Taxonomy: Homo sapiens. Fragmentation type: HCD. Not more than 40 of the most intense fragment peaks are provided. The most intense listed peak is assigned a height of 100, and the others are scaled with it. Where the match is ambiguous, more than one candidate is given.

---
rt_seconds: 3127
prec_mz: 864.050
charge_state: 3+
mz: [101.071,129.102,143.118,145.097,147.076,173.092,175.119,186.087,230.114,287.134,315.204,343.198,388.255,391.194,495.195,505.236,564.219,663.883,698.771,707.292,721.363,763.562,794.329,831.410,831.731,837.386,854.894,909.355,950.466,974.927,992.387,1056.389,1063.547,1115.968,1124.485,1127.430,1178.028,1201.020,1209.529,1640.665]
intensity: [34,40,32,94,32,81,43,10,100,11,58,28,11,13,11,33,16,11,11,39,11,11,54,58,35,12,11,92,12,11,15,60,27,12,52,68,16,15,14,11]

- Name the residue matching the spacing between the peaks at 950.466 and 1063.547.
  The gap comes to 113.081. The residue that fits is leucine or isoleucine (L/I), residue mass 113.084.

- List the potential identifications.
  - TAGINADGHLINTGQAM[+15.9949]DSSDNSER [almost certain, 99%]

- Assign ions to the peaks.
  101.07: Q immonium, 145.10: a2, 173.09: b2, 175.12: y1, 186.09: int(NA), 230.11: b3, 287.13: y2-17, 315.20: a4, 343.20: b4, 391.19: y3, 505.24: y4, 564.22: y10^2, 698.77: y13-17^2, 707.29: y6, 794.33: y7, 837.39: b9, 909.36: y8, 950.47: b10, 992.39: y9-64, 1056.39: y9, 1063.55: b11, 1115.97: y21-17^2, 1124.49: y21^2, 1127.43: y10, 1201.02: y23-17^2, 1209.53: y23^2, 1640.67: y15

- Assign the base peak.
  m/z 230.114 = b3; the first 3 residues (TAG), charge 1+.

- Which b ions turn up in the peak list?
  b2, b3, b4, b9, b10 and b11.

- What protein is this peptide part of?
  Transcription factor Sp3 (SP3, Q02447), residues 287 to 311.